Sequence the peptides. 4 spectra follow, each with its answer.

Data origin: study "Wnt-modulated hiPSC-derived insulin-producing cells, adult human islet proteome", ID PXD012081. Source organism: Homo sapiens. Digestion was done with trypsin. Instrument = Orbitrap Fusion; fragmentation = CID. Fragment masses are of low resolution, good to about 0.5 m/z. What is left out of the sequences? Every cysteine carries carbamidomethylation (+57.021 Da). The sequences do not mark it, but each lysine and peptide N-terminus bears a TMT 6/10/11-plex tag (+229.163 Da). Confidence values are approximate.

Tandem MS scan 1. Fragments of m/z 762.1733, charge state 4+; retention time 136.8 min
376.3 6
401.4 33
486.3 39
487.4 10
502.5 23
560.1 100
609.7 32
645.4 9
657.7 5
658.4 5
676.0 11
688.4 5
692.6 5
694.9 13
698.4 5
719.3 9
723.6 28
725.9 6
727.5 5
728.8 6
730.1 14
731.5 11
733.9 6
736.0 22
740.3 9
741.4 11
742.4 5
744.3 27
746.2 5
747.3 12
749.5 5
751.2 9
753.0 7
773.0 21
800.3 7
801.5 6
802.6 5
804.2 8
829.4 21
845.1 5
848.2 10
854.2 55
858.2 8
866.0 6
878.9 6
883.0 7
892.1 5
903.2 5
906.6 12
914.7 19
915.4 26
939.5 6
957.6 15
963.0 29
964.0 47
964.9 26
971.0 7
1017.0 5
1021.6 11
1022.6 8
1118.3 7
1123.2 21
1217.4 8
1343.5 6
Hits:
1. VKDSDDVPMVLVGNKCDLPTR 0.99
Formula: C123[13C]12H228N31[15N]3O40S2; Calculated mass: 3044.6607 Da; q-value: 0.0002; Order not fixed by the main ion series: V1-D3, S4-D5, D6-V7, P8-M9, G13-D17, L18-R21
Assignments: 401.4 b3++ | 486.3 y4+ | 487.4 y4+ M+1 | 502.5 b5++ | 560.1 b6++ or y7++ | 609.7 b7++ | 645.4 y9++ | 694.9 y10++ | 723.6 b9++ | 744.3 y6-NH3+ | 751.2 y11++ | 773.0 b10++ | 829.4 b11++ | 854.2 b17+++ | 915.4 y14++ | 1123.2 y18++

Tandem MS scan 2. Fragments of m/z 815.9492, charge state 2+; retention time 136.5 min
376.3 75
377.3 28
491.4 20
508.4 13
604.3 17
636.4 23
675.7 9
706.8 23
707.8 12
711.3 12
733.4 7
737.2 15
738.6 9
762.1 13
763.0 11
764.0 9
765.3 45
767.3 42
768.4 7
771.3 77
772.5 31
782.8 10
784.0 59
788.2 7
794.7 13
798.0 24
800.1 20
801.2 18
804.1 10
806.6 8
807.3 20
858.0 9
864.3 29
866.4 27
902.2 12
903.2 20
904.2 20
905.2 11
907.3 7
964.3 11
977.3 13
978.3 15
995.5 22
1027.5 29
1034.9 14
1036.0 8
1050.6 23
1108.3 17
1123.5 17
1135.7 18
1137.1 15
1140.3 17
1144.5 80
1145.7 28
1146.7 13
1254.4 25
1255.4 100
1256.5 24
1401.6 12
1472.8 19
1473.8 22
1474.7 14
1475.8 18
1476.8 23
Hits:
1. FMQEVYLDK 0.99
Formula: C70[13C]8H121N13[15N]2O20S; Calculated mass: 1629.8842 Da; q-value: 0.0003; Order not fixed by the main ion series: none
Assignments: 376.3 y1+ | 491.4 y2+ | 508.4 b2+ | 604.3 y3+ | 636.4 b3+ | 765.3 b4+ | 767.3 y4+ | 768.4 y4+ M+1 | 864.3 b5+ | 866.4 y5+ | 995.5 y6+ | 1027.5 b6+ | 1123.5 y7+ | 1254.4 y8+ | 1255.4 b8+ | 1256.5 b8+ M+1

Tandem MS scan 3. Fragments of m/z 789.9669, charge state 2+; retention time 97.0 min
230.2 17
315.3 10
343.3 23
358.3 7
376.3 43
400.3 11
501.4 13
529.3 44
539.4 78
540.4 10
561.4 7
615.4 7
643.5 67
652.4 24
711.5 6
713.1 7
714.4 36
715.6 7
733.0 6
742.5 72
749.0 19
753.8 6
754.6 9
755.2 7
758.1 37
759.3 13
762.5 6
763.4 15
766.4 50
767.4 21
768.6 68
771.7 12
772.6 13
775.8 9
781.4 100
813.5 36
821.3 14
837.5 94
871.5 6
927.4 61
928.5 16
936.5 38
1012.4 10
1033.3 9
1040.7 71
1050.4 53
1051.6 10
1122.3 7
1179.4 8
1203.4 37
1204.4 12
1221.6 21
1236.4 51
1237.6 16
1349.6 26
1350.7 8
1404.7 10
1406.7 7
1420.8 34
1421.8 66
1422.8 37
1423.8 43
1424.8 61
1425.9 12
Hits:
1. LGENVANIYK 0.99
Formula: C66[13C]8H121N15[15N]2O20; Calculated mass: 1577.9183 Da; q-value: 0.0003; Order not fixed by the main ion series: none
Assignments: 315.3 a1+ | 343.3 b1+ | 358.3 y1-H2O+ | 376.3 y1+ | 400.3 b2+ | 501.4 a3+ | 529.3 b3+ | 539.4 y2+ | 540.4 y2+ M+1 | 615.4 a4+ | 643.5 b4+ | 652.4 y3+ | 742.5 b5+ | 766.4 y4+ | 767.4 y4+ M+1 | 781.4 parent-H2O++ | 813.5 b6+ | 837.5 y5+ | 927.4 b7+ | 928.5 b7+ M+1 | 936.5 y6+ | 1040.7 b8+ | 1050.4 y7+ | 1203.4 b9+ | 1204.4 b9+ M+1 | 1236.4 y9+ | 1237.6 y9+ M+1

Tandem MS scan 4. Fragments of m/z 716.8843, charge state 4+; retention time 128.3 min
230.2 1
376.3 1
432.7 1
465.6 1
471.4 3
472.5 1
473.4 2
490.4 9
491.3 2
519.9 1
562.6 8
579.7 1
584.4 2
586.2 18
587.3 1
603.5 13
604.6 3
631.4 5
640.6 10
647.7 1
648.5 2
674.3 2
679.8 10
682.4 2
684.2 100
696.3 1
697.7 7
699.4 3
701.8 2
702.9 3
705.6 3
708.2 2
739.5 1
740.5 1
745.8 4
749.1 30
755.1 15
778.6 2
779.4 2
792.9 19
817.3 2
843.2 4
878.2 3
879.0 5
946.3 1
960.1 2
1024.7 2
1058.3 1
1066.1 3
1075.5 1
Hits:
1. CRAPEVSQHVYQAYETILKN 0.99
Formula: C121[13C]8H204N32[15N]2O37S; Calculated mass: 2863.5056 Da; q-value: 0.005; Order not fixed by the main ion series: C1-V10, Y11-A13, T16-I17, K19-N20
Assignments: 490.4 y2+ | 491.3 y2+ M+1 | 586.2 b13+++ | 603.5 y3+ | 604.6 y3+ M+1 | 640.6 b14+++ | 697.7 b10++ | 699.4 y4-NH3+ | 749.1 b17-H2O+++ or b17-NH3+++ | 755.1 b17+++ | 792.9 b18+++ | 960.1 b14++ | 1024.7 b15++ | 1066.1 b16-H2O++